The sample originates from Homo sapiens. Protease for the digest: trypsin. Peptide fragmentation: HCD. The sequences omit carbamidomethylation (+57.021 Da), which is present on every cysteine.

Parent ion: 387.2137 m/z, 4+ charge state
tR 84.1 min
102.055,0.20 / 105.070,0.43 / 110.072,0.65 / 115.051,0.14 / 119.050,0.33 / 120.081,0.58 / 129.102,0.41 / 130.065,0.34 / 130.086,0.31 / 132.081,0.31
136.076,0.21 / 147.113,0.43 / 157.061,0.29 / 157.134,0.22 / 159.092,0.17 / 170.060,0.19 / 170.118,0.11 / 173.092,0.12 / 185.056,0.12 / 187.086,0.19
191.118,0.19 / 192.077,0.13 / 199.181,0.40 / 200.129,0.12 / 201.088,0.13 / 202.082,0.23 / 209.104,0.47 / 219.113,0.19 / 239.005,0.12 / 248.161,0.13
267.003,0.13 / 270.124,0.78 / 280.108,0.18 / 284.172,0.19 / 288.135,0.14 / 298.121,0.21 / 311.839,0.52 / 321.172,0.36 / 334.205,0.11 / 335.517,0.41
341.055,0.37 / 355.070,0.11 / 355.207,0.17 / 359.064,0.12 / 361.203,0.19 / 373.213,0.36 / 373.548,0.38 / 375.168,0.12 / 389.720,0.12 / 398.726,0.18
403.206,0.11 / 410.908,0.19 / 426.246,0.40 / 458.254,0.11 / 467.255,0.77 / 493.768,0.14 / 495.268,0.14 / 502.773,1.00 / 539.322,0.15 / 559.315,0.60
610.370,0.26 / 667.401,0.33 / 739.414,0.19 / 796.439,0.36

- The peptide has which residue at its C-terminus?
  Residue: lysine (K).

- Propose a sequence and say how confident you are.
  1. EWLLAHEGHRLGK (confidence 99%)

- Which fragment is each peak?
  y1 at 147.113; y6 at 667.401; y6^2+ at 334.205; y7 at 796.439; y7^2+ at 398.726; y8^2+ at 467.255; y8^3+ at 311.839; y9^2+ at 502.773; y9^3+ at 335.517; y10^2+ at 559.315; y10^3+ at 373.213; y11^3+ at 410.908; y1-H2O at 129.102; y1-NH3 at 130.086; y7-H2O^2+ at 389.720; y8-H2O^2+ at 458.254; y9-H2O^2+ at 493.768; b2-H2O at 298.121; a1 at 102.055; a2 at 288.135; internal AH at 209.104; imm(H) at 110.072; imm(W) at 159.092; y10^3+ 13C at 373.548

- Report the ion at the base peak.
  m/z 502.773 represents y9^2+, namely the last 9 residues (AHEGHRLGK), charge 2+.

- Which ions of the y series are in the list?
  y1, y6, y7, y8, y9, y10 and y11.

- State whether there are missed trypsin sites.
  1 in total, after R10.

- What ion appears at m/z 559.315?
  m/z 559.315 is y10^2+: the last 10 residues (LAHEGHRLGK), charge 2+.